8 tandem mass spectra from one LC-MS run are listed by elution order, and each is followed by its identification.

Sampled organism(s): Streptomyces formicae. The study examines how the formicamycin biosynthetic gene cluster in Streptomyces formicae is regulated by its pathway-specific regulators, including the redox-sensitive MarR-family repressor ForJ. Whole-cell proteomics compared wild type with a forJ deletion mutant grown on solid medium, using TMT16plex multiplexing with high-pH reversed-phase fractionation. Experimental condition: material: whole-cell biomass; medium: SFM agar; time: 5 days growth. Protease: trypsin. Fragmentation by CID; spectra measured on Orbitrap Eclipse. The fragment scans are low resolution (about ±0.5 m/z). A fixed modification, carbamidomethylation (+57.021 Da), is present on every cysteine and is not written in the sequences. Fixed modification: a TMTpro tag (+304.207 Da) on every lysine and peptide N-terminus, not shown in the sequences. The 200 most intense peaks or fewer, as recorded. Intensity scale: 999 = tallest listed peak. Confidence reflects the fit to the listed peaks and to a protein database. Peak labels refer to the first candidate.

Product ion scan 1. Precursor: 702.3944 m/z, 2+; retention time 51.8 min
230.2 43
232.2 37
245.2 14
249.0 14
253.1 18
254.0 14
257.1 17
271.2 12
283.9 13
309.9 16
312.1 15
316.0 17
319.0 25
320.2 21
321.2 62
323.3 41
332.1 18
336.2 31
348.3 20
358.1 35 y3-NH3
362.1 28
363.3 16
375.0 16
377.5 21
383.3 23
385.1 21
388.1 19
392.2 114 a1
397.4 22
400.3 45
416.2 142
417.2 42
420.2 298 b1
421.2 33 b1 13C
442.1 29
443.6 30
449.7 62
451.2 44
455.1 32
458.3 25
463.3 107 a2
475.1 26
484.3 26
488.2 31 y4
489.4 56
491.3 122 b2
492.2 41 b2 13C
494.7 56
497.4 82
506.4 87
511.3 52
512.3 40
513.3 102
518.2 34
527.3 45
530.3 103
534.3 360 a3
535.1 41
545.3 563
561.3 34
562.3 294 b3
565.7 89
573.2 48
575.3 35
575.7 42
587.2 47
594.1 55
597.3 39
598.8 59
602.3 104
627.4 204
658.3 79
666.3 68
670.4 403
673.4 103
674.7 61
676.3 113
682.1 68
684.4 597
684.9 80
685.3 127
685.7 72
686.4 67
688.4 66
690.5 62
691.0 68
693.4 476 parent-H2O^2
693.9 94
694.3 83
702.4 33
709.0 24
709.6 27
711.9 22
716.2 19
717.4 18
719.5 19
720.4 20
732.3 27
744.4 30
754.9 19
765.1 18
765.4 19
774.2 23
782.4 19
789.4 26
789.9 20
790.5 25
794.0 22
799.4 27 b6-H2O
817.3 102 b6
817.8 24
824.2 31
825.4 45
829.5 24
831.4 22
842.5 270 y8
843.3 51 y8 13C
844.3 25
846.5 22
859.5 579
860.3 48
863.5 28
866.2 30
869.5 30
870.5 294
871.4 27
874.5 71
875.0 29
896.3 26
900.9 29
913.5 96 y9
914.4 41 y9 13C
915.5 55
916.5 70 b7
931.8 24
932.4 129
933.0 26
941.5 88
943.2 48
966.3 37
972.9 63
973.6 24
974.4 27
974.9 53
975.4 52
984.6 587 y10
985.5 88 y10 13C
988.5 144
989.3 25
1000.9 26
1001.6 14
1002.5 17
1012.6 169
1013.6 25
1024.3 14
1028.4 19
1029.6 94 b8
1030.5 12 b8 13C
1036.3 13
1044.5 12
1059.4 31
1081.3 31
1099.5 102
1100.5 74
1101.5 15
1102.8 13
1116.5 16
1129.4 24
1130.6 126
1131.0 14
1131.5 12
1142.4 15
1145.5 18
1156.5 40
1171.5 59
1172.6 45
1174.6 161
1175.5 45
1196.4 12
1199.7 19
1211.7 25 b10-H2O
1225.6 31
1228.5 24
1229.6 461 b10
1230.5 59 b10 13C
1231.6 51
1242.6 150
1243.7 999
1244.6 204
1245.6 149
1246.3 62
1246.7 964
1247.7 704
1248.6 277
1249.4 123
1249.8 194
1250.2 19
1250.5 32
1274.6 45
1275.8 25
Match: DAAPGTVLAER (0.99)

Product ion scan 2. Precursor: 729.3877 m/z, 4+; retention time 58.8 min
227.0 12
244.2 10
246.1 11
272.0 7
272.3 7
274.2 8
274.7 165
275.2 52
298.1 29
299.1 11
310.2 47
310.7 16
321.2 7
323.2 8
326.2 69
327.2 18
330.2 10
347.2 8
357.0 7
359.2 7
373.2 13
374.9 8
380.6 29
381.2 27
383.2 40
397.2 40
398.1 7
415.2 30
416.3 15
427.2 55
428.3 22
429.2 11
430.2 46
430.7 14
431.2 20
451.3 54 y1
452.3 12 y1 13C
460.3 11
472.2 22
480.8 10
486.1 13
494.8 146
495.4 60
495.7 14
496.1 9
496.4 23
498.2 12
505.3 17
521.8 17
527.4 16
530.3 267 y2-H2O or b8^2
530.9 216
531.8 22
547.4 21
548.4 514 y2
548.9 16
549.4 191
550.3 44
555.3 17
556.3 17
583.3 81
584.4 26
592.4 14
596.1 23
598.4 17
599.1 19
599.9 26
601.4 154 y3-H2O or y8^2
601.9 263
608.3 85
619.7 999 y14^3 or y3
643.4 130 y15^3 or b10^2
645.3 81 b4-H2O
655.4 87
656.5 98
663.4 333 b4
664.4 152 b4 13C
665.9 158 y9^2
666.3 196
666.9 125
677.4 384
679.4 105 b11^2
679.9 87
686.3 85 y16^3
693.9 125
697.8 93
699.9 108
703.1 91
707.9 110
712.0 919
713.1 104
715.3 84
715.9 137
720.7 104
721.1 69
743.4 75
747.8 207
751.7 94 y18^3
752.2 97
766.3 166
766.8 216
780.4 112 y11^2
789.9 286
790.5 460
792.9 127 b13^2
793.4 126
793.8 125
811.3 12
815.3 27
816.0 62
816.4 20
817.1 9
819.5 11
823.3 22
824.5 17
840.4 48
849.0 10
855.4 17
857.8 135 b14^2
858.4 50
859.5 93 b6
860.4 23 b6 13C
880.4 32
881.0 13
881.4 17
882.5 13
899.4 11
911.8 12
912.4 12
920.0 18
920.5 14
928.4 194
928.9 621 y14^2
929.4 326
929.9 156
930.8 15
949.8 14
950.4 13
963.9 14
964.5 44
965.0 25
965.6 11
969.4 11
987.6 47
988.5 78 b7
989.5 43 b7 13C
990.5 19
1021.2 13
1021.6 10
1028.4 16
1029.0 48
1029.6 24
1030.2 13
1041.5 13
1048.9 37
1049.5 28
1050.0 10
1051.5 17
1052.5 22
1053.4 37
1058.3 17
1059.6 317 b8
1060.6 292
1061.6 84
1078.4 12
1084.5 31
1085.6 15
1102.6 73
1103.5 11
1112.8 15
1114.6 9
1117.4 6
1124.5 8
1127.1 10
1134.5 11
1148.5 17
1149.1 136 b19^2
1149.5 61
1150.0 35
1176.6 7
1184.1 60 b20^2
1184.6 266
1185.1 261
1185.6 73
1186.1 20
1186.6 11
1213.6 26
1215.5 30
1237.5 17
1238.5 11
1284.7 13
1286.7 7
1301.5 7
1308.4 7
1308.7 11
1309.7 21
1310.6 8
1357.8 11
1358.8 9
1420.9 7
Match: AESAPVEAPEAEVEPERAEAPK (0.99)

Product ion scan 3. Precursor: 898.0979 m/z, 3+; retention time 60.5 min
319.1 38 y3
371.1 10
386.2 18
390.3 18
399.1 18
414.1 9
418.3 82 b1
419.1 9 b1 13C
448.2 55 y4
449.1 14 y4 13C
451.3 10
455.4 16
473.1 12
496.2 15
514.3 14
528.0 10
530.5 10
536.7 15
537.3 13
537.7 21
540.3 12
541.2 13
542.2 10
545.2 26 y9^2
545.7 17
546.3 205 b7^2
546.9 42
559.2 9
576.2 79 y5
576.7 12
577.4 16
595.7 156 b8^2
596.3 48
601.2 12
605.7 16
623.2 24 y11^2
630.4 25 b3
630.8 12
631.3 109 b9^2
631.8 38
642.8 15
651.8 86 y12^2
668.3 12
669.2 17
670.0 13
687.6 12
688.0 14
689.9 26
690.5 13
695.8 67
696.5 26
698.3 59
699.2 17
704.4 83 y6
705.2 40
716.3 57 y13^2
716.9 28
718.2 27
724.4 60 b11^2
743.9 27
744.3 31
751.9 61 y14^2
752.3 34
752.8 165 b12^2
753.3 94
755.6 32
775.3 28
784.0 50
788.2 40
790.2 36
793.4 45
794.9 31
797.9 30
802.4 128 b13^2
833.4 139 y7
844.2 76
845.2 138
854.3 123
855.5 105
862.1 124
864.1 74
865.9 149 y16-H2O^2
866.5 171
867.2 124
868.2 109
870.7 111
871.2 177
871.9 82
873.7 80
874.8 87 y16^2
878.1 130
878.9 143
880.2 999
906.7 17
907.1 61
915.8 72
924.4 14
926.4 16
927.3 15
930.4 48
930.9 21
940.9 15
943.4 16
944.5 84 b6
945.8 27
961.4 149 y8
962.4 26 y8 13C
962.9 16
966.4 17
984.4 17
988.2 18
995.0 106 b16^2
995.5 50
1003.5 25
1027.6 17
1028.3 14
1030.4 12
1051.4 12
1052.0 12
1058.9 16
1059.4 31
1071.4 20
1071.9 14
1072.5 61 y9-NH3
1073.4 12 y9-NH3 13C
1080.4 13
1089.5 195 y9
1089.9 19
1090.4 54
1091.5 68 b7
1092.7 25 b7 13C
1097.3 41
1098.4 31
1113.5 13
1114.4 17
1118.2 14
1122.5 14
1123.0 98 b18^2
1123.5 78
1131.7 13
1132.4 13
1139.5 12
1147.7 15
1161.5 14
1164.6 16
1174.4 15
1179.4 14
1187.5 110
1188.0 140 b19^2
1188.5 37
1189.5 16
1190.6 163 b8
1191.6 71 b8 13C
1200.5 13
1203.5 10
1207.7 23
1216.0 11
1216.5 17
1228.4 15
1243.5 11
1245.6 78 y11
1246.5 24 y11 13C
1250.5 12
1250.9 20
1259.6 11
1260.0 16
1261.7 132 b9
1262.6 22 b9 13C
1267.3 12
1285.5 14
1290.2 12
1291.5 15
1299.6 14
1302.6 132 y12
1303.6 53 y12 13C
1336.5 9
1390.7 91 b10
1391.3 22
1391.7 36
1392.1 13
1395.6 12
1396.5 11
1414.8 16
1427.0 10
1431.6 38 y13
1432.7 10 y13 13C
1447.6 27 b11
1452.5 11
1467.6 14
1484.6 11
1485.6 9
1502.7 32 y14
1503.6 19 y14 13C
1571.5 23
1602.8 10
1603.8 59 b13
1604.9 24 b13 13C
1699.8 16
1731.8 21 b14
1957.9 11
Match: LPDDAQM[+15.9949]VAEGGVQQEQQEGSR (0.99)

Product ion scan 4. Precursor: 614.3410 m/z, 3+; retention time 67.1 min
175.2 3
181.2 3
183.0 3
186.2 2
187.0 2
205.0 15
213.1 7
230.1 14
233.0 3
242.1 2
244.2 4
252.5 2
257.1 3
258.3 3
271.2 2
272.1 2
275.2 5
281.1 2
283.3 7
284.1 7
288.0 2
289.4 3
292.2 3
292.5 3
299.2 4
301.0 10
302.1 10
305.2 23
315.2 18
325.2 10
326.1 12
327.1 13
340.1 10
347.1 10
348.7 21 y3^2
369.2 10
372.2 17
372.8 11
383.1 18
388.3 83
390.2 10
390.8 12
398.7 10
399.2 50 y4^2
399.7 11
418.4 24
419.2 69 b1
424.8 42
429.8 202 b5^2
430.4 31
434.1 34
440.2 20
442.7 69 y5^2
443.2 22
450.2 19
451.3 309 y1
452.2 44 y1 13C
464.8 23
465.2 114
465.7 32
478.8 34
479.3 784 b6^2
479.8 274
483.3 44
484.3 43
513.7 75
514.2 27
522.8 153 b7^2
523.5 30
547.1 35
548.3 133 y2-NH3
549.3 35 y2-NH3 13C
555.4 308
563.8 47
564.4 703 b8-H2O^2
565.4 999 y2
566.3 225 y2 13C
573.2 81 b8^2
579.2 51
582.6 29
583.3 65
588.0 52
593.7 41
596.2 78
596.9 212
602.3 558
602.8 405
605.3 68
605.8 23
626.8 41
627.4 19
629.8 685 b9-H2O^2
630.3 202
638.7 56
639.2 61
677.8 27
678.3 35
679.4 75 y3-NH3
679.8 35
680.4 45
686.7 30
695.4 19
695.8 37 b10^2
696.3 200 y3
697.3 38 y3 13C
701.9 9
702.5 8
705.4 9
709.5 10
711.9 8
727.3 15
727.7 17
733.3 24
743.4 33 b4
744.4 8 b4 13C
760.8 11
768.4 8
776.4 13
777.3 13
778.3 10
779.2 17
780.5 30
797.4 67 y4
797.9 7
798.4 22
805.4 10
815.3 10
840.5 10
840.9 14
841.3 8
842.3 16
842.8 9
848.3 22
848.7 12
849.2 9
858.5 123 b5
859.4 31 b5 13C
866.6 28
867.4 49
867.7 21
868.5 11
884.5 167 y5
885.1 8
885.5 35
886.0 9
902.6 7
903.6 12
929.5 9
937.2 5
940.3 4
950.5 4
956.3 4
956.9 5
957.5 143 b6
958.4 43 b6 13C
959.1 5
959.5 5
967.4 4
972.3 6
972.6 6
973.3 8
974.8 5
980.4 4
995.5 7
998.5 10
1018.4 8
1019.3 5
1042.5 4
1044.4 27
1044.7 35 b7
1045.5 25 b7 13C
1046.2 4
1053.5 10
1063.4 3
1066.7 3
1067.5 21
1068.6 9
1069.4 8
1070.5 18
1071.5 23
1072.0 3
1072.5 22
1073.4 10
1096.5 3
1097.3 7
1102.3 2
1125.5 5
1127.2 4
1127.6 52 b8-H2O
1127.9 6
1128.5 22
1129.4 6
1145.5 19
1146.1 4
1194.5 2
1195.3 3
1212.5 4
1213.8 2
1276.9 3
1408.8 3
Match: NPLNDVSTMNK (0.99)

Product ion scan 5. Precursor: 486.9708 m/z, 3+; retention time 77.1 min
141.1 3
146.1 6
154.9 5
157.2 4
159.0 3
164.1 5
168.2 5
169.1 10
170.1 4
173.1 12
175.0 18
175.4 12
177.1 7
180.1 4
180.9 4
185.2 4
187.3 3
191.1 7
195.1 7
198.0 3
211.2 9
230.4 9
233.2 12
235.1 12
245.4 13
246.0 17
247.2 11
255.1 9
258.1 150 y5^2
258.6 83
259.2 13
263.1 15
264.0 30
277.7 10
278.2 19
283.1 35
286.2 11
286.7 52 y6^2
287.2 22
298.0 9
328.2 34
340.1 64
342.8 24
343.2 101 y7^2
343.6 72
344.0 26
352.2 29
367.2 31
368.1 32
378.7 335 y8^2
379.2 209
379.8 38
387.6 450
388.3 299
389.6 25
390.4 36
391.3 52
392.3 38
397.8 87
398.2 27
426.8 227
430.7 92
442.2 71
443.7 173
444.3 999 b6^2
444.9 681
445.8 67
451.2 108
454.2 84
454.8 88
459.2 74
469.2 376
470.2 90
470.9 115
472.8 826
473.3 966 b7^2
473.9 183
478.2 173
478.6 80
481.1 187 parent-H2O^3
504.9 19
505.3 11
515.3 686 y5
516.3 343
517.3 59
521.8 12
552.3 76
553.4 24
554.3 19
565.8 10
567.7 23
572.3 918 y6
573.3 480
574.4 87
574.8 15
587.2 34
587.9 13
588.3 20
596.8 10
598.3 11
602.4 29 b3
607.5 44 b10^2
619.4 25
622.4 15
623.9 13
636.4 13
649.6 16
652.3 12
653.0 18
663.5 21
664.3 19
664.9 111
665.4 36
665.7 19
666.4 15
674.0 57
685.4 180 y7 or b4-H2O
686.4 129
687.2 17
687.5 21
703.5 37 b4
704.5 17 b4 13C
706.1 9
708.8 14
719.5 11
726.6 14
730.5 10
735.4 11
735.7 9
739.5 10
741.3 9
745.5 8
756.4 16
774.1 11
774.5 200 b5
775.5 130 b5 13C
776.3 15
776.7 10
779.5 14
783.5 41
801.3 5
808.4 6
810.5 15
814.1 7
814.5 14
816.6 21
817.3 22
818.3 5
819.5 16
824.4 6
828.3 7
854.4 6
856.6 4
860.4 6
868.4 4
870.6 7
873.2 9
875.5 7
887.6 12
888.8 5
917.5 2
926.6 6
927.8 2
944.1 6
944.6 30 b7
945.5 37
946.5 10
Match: ILATALGPATAR (0.99)

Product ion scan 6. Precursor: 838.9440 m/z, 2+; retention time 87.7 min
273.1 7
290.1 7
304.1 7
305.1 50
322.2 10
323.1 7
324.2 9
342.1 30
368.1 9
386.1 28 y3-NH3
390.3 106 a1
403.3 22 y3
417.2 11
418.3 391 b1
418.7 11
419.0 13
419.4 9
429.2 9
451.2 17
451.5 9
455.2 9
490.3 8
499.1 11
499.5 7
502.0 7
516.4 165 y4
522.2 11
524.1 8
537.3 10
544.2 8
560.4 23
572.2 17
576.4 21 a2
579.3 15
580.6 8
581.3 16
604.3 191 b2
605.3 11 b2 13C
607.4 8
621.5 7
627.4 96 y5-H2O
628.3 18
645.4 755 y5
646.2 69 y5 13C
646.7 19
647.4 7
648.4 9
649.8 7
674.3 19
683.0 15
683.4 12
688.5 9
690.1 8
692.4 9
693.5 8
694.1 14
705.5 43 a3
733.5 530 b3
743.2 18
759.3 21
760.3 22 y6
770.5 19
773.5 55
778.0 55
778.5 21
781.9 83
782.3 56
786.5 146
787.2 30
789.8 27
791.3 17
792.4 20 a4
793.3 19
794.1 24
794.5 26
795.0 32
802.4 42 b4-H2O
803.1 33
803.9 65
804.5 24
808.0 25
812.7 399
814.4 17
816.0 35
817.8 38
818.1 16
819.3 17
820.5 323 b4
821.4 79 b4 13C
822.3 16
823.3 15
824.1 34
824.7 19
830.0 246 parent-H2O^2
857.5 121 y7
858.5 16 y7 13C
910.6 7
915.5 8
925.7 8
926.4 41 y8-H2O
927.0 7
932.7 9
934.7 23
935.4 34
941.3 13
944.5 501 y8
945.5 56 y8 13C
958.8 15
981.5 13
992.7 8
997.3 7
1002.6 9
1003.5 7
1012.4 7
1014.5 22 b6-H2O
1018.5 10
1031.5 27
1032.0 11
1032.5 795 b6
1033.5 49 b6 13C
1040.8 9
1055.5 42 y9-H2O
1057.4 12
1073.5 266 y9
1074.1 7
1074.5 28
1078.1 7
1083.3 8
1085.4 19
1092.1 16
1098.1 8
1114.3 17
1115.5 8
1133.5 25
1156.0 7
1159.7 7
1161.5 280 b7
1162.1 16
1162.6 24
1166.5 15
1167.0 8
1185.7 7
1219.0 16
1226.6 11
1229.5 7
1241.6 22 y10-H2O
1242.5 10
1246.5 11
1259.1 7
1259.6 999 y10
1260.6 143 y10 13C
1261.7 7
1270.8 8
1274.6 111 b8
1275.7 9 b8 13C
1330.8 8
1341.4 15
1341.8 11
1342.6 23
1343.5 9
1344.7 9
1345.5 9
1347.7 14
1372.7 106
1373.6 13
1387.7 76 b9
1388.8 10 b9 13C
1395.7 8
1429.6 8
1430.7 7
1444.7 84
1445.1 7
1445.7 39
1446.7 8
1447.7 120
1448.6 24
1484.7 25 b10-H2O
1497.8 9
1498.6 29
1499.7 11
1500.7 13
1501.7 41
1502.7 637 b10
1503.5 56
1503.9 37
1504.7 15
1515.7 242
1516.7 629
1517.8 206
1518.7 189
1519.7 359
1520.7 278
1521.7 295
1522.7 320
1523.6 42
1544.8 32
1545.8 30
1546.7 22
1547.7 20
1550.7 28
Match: LWESPDELLDR (0.99)

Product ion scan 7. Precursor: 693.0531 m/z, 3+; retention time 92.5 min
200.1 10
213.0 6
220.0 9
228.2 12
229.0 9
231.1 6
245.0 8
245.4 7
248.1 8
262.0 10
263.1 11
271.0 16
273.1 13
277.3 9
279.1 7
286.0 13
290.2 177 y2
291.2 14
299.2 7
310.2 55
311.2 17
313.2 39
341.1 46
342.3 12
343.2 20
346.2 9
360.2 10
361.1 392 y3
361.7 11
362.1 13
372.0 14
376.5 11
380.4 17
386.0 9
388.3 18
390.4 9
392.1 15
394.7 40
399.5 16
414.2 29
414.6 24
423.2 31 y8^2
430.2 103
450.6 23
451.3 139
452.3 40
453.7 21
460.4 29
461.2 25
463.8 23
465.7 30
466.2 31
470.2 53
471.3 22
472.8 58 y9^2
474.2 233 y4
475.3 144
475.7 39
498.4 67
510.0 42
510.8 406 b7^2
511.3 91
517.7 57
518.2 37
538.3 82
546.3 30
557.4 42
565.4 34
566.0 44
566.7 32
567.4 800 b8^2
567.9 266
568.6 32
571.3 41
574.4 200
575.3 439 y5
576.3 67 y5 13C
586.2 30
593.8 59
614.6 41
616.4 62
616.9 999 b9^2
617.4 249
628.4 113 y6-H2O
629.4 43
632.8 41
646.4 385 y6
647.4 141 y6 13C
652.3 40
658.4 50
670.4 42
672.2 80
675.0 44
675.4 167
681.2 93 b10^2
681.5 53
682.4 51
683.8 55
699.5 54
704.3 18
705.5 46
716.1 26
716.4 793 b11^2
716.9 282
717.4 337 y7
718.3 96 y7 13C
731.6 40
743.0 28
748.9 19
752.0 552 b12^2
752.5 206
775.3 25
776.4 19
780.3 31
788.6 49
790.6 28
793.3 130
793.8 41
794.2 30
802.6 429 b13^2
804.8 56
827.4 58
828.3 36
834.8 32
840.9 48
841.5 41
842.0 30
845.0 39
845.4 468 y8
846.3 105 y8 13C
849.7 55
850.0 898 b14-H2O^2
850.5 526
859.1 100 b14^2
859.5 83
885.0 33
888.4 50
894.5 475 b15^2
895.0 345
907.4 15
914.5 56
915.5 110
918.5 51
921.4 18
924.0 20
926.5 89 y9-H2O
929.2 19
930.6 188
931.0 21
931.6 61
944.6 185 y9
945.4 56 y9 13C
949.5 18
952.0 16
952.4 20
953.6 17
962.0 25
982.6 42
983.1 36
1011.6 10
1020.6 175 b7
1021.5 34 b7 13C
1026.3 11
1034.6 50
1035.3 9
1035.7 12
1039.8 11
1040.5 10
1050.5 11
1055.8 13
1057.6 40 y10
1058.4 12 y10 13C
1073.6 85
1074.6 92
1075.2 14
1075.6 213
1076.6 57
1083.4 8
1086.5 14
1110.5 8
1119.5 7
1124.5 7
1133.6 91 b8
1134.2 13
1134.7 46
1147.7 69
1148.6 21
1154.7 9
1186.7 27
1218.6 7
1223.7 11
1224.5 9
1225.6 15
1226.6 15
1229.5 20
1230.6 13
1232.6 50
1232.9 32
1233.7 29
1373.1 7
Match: VSITDEALVQAATLADR (0.99)

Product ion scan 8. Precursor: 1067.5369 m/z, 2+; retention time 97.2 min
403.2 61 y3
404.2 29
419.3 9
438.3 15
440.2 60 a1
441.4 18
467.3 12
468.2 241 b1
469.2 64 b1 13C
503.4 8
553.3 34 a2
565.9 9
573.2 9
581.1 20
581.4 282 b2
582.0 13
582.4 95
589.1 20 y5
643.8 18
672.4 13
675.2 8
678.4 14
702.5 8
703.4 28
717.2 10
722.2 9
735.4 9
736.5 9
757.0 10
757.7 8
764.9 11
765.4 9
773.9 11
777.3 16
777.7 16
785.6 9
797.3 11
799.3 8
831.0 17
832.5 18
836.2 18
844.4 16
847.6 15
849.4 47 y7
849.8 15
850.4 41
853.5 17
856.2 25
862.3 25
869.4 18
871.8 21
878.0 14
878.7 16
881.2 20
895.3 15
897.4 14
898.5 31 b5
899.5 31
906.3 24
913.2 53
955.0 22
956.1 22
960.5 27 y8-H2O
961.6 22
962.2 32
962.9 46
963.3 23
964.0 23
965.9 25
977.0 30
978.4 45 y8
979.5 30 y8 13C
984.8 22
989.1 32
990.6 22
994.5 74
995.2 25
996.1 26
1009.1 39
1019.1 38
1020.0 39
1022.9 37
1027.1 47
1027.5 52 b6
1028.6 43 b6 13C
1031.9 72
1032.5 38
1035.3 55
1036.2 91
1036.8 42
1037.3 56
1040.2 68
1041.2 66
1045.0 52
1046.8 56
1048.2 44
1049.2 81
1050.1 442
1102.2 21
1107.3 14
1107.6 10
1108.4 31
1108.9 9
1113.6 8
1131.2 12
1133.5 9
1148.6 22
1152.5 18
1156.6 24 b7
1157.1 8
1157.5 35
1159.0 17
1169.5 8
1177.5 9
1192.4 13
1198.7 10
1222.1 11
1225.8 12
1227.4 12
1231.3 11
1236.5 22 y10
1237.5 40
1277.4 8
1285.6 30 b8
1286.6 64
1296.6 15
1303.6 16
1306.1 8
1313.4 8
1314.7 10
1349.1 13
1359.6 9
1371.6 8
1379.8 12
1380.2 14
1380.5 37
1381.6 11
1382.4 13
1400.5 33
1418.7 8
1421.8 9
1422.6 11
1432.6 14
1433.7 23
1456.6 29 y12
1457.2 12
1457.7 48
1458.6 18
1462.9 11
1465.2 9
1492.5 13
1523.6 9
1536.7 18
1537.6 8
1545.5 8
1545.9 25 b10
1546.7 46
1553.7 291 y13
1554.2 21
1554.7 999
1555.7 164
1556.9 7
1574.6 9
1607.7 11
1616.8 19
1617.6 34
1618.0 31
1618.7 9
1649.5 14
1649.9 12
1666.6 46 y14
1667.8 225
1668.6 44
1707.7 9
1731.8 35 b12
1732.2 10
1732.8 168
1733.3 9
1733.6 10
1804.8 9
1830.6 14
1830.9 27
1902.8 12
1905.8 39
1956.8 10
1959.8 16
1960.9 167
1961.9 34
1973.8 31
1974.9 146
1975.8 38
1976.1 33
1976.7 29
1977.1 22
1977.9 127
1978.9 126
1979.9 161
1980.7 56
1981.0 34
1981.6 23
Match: YLPGYEEEFLADLDR (0.99)